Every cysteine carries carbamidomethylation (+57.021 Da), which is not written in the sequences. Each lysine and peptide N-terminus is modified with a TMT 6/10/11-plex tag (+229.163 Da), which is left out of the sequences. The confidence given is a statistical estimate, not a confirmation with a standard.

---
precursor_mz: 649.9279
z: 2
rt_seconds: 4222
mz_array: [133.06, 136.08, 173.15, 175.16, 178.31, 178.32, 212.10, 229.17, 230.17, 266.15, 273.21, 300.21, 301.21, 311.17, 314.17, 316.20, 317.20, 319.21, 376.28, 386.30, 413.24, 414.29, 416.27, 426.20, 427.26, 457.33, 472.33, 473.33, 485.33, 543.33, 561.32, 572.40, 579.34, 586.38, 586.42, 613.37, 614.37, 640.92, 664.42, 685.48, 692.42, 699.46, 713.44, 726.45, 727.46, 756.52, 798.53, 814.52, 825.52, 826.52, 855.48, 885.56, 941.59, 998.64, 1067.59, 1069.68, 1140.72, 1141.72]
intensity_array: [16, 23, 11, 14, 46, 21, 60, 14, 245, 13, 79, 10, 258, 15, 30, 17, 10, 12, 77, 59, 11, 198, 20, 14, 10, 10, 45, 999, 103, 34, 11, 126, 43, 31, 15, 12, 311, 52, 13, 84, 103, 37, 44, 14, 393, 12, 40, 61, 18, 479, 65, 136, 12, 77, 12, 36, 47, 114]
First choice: AIAELVPK
P(correct): 0.99
Elemental formula: C55[13C]8H109N11[15N]2O15; Calculated monoisotopic mass: 1297.8375 Da; Precursor mass error: +2.9 ppm; Share of listed intensity explained: 80%; Backbone bonds with an ion: 7 of 7; Stretches of unproven order: none
Fragment assignments: 230.17 (tag ion), 273.21 (a1), 301.21 (b1), 314.17 (int(IAE)), 376.28 (y1), 386.30 (a2), 413.24 (int(AELV)), 414.29 (b2), 427.26 (int(IAEL)), 457.33 (a3), 473.33 (y2), 485.33 (b3), 572.40 (y3), 586.38 (a4), 614.37 (b4), 640.92 (prec-H2O^2+), 685.48 (y4), 699.46 (a5), 727.46 (b5), 798.53 (a6), 814.52 (y5), 826.52 (b6), 885.56 (y6), 998.64 (y7)

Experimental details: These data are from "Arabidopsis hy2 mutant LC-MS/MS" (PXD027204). Material from Arabidopsis thaliana was analysed. The sample: strain: Col-4; material: seedlings; genotype: wild type; medium: half-strength Murashige and Skoog, 1% sucrose, agar; fraction: 5. Protease: trypsin. Instrument used: Orbitrap Fusion Lumos. Fragmentation used: HCD.